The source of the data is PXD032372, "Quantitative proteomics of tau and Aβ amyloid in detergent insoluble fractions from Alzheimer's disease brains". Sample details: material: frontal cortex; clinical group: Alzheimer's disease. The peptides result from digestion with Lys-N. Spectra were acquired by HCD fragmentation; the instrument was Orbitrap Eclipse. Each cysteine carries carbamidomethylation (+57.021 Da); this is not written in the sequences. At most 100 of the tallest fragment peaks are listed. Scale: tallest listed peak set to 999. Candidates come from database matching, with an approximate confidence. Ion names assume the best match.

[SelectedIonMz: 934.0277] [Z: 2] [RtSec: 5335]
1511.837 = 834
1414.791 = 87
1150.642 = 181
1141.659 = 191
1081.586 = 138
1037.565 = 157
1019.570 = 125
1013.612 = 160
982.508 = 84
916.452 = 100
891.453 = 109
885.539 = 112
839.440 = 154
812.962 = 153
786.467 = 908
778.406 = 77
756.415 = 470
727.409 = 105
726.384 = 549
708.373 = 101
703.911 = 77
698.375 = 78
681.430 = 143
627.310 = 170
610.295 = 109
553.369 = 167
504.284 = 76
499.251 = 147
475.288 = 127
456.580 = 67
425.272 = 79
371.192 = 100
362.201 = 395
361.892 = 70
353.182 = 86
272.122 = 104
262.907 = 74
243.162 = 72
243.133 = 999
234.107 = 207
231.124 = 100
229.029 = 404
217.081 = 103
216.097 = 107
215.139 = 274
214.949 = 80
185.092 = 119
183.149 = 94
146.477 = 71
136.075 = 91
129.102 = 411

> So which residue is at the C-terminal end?
Serine, written S.

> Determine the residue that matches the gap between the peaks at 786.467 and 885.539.
It works out to 99.072, which fits valine (V) (residue mass 99.068).

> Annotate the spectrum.
234.107 -> y2 | 362.201 -> y3 | 475.288 -> y4 | 786.467 -> y7 | 885.539 -> y8 | 1013.612 -> y9 | 1141.659 -> y10 | 1414.791 -> y13 | 1511.837 -> y14 | 756.415 -> y14++ | 812.962 -> y15++ | 243.133 -> b2 | 982.508 -> b9 | 1081.586 -> b10 | 216.097 -> y2-H2O | 217.081 -> y2-NH3 | 215.139 -> a2 | 185.092 -> int. PS | 272.122 -> int. PSS | 371.192 -> int. PSSV | 425.272 -> int. PTII | 499.251 -> int. PSSVQ | 553.369 -> int. PTIIK | 627.310 -> int. PSSVQQ | 681.430 -> int. PTIIKQ

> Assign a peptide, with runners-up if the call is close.
IEIPSSVQQVPTIIKQS - 99%

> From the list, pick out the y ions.
y2, y3, y4, y7, y8, y9, y10, y13, y14 and y15.

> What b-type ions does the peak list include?
b2, b9 and b10.

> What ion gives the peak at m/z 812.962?
The peak at m/z 812.962 belongs to y15++, i.e. the last 15 residues (IPSSVQQVPTIIKQS), charge 2+.

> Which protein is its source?
Neural cell adhesion molecule L1-like protein (CHL1, O00533), residues 25 to 41.